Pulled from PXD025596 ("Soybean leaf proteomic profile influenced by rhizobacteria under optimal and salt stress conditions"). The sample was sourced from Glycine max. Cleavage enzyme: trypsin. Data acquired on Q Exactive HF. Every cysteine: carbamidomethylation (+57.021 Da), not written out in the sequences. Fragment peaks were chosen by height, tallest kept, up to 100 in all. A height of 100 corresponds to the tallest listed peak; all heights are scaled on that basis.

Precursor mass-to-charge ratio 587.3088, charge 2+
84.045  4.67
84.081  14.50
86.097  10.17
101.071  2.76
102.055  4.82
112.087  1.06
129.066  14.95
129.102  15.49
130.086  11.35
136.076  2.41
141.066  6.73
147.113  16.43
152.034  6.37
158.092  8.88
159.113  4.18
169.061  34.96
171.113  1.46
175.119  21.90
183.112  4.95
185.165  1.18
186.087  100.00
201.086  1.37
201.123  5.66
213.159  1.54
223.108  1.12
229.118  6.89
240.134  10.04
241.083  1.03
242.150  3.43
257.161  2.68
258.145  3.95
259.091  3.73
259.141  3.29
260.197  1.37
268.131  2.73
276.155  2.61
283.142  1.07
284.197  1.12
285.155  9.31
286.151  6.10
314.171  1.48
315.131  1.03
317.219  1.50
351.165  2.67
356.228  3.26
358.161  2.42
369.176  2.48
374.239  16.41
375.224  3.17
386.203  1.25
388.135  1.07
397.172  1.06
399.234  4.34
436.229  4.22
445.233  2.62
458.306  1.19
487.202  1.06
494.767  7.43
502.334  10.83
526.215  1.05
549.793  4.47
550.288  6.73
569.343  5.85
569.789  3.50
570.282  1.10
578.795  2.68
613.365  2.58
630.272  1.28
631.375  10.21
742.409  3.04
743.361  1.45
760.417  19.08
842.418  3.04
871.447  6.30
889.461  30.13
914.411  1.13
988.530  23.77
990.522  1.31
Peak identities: E-H2O immonium at 84.045 | K-NH3 immonium at 84.081 | L/I immonium at 86.097 | Q immonium at 101.071 | E immonium at 102.055 | y1-H2O at 129.102 | y1-NH3 at 130.086 | y1 at 147.113 | a2 at 158.092 | b2-NH3 at 169.061 | internal-GI at 171.113 | b2 at 186.087 | internal-VE-CO at 201.123 | internal-VE at 229.118 | internal-EK-H2O at 240.134 | internal-EE-H2O at 241.083 | a3 at 257.161 | internal-EK at 258.145 | internal-EE at 259.091 | y2 at 260.197 | b3-NH3 at 268.131 | b3 at 285.155 | y3 at 317.219 | y4-H2O at 356.228 | internal-VEE at 358.161 | y4 at 374.239 | internal-EEE at 388.135 | b4-NH3 at 397.172 | y8-H2O^2+ at 436.229 | y8^2+ at 445.233 | internal-VEEE at 487.202 | y9^2+ at 494.767 | y5 at 502.334 | b5-NH3 at 526.215 | y10-H2O^2+ at 549.793 | y10-NH3^2+ at 550.288 | parent-NH3^2+ at 578.795 | y6-H2O at 613.365 | y6 at 631.375 | y7-H2O at 742.409 | y7 at 760.417 | y8-H2O at 871.447 | y8 at 889.461 | y9 at 988.530
Putative IDs: {"GQVEEEKGGIK": "99%"}
Mods: none
Formula: C49H84N14O19
Intensity explained: 78%
Backbone bonds with an ion: 9 of 10
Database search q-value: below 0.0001
Order not shown by the fragments: G1-Q2